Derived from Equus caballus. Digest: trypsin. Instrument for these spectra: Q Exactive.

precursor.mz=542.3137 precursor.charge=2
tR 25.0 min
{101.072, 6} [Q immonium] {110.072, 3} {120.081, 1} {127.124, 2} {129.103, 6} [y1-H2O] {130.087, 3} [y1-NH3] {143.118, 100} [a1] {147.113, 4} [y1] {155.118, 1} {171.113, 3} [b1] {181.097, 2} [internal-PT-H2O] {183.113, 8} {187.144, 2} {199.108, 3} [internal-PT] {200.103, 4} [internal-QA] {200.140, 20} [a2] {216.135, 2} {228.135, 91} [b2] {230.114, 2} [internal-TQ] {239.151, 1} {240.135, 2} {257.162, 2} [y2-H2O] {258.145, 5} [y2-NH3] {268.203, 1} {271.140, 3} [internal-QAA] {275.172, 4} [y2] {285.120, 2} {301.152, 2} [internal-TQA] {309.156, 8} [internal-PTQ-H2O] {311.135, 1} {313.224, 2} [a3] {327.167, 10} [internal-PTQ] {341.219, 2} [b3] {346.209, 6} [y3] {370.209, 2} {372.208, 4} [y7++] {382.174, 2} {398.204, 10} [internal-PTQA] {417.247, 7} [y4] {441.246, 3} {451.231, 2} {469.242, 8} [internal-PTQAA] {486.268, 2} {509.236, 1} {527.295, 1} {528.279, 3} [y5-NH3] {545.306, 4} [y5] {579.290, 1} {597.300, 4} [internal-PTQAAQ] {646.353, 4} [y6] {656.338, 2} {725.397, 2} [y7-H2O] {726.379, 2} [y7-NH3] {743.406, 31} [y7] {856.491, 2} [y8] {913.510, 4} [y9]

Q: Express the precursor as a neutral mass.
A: The value is 1082.613 Da, the product of (m/z − 1.00728) and 2.

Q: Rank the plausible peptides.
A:
- [Carbamidomethyl]-IGIPTQAAQK 90%